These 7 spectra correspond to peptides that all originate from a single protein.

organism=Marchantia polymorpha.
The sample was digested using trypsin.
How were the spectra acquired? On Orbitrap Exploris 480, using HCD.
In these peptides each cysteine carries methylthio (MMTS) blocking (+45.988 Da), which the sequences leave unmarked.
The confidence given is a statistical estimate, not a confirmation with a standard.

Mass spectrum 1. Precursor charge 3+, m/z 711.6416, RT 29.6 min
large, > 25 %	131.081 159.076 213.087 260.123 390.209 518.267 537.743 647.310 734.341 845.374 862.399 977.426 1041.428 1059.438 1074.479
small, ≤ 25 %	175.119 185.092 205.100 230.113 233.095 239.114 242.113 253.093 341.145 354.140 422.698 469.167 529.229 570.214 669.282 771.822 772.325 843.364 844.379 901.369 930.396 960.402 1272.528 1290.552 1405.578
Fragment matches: y1 (175.119); y3 (390.209); y4 (518.267); y5 (647.310); y6 (734.341); y7 (862.399); y8 (977.426); y9 (1074.479); y9++ (537.743); y11 (1290.552); y12 (1405.578); y13++ (771.822); b2 (159.076); b3 (260.123); b8 (843.364); b9 (930.396); b10 (1059.438); y7-NH3 (845.374); y7-H2O++ (422.698); y8-NH3 (960.402); y9-NH3++ (529.229); b3-H2O (242.113); b10-H2O (1041.428); a2 (131.081); internal PD-CO (185.092); internal TM-CO (205.100); internal PD (213.087); internal TM (233.095); internal TH (239.114); internal HD (253.093); internal PDQ (341.145); internal THD (354.140); internal HDSE (469.167); y13++ 13C (772.325)
Proposed peptide: SATMVTHDSEPDQSEQSQR
Chance of being right: 0.99
Next best: none close

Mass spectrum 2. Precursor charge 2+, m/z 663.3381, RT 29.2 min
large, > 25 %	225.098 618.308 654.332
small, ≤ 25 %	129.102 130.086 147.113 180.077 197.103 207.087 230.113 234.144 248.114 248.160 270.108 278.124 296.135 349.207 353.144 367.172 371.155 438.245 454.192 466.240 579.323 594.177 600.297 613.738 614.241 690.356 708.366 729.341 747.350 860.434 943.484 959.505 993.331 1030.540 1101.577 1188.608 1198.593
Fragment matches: y1 (147.113); y2 (248.160); y3 (349.207); y6 (618.308); y7 (747.350); y8 (860.434); y9 (959.505); y10 (1030.540); y11 (1101.577); y12 (1188.608); b2 (225.098); b3 (296.135); b4 (367.172); b5 (466.240); b6 (579.323); b7 (708.366); y1-H2O (129.102); y1-NH3 (130.086); y6-H2O (600.297); y7-H2O (729.341); b2-H2O (207.087); b3-H2O (278.124); b7-H2O (690.356); a2 (197.103); a5 (438.245); p-H2O++ (654.332); internal SAA (230.113); internal PGD (270.108); internal PGDT (371.155)
Proposed peptide: HSAAVLEPGDTTK
Chance of being right: 0.99
Next best: none close

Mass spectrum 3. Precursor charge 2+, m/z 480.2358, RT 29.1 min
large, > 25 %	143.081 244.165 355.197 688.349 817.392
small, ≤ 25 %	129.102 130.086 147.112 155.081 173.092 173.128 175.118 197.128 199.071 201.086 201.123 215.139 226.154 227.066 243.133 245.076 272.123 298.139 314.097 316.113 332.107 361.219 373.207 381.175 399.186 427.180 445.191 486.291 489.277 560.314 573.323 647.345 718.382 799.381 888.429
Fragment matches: y1 (147.112); y2 (244.165); y3 (373.207); y4 (486.291); y5 (573.323); y6 (688.349); y7 (817.392); y8 (888.429); b2 (143.081); b3 (272.123); y1-H2O (129.102); y1-NH3 (130.086); y2-H2O (226.154); y3-H2O (355.197); y7-H2O (799.381); internal AE-CO (173.092); internal SI-CO (173.128); internal AE (201.086); internal SI (201.123); internal IE-CO (215.139); internal ED-H2O (227.066); internal IE (243.133); internal ED (245.076); internal EDS-H2O (314.097); internal AED (316.113); internal EDS (332.107); internal EDSI (445.191)
Proposed peptide: AAEDSIEPK
Chance of being right: 0.99
Next best: none close

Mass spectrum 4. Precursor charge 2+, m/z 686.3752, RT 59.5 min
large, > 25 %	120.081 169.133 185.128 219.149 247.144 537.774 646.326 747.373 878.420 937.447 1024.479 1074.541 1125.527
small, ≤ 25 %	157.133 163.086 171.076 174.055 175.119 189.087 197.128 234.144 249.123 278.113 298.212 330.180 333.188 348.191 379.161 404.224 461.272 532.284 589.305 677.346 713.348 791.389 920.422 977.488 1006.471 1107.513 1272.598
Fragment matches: y2 (234.144); y4 (461.272); y6 (677.346); y7 (791.389); y8 (878.420); y9 (977.488); y10 (1074.541); y10++ (537.774); b2 (185.128); b3 (298.212); a2 (157.133)
Proposed peptide: IALPVSNSEVQSK
Chance of being right: 0.99
Next best: none close

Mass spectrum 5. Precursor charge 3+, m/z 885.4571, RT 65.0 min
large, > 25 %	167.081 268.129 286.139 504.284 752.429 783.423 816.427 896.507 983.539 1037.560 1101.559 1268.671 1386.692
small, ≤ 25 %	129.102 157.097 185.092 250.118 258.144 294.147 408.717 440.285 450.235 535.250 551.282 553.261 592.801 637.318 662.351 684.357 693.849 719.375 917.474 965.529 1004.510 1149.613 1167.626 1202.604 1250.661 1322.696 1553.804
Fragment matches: y2 (294.147); y4 (504.284); y6 (662.351); y7 (719.375); y8 (816.427); y8++ (408.717); y9 (917.474); y10 (1004.510); y11 (1101.559); y11++ (551.282); y12 (1202.604); y14 (1386.692); y14++ (693.849); b6 (684.357); b7 (783.423); b8 (896.507); b9 (983.539); b11 (1167.626); b12 (1268.671); b15 (1553.804); y1-H2O (129.102); y4-CH4SO (440.285); y8-CH4SO (752.429); y9-H2O++ (450.235); y11-CH4SO (1037.560); y12-H2O++ (592.801); y14-CH4SO (1322.696); b9-H2O (965.529); b11-H2O (1149.613); b12-H2O (1250.661); internal SP-CO (157.097); internal SP-H2O (167.081); internal SP (185.092); internal PST-H2O (268.129); internal PST (286.139)
Proposed peptide: KPVEETVLSPSTPSTPSTPGGTPLM(ox)K
Chance of being right: 0.99
Next best: none close

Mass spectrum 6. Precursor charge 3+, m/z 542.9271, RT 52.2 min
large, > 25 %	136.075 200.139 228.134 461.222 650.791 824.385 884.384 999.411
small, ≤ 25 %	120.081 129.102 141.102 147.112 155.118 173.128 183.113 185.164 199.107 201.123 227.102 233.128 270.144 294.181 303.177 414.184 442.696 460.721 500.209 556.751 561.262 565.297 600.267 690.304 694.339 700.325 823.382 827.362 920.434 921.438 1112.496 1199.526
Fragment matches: y2 (303.177); y4 (561.262); y5 (690.304); y6 (827.362); y6++ (414.184); y7 (884.384); y7++ (442.696); y8 (999.411); y8++ (500.209); y9 (1112.496); y9++ (556.751); y10 (1199.526); y10++ (600.267); y11++ (650.791); y12++ (700.325); b2 (228.134); a2 (200.139); internal VT-CO (173.128); internal VT-H2O (183.113); internal VT (201.123)
Proposed peptide: NIVTSLDGHEEEQR
Chance of being right: 0.99
Next best: none close
Likely interfering peptide: YPEEAAEFK (2+), giving y1 (147.112); y2 (294.181); y5 (565.297); y6 (694.339); y7 (823.382); y8 (920.434)

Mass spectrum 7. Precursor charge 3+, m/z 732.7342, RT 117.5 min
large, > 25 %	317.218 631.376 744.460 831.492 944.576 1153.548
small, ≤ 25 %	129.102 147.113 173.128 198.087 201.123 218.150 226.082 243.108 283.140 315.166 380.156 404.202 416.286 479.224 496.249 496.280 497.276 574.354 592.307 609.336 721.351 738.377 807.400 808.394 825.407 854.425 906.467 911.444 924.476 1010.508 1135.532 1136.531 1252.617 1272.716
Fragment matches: y1 (147.113); y2 (218.150); y3 (317.218); y4 (416.286); y6 (574.354); y7 (631.376); y8 (744.460); y9 (831.492); y10 (944.576); y14 (1272.716); b2 (243.108); b5 (496.249); b6 (609.336); b7 (738.377); b8 (825.407); b9 (924.476); b12 (1153.548); b13 (1252.617); y1-H2O (129.102); y2-NH3 (201.123); b2-NH3 (226.082); b4-NH3 (380.156); b5-NH3 (479.224); b6-NH3 (592.307); b7-NH3 (721.351); b8-H2O (807.400); b9-H2O (906.467); b12-H2O (1135.532); internal GSAV (315.166); internal PGVLE (496.280); b12-H2O 13C (1136.531)
Proposed peptide: QNPGVLESVGDGVISIGSAVVAK
Chance of being right: 0.99
Next best: none close

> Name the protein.
Uncharacterized protein (AXG93_163s1270, A0A176VCA7).

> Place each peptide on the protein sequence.
SATMVTHDSEPDQSEQSQR (151-169), NIVTSLDGHEEEQR (330-343), HSAAVLEPGDTTK (484-496), QNPGVLESVGDGVISIGSAVVAK (569-591), KPVEETVLSPSTPSTPSTPGGTPLMK (1085-1110), IALPVSNSEVQSK (1236-1248), AAEDSIEPK (1249-1257).

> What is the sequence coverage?
Residues covered: 117; residues in the protein: 1384; coverage: 8%.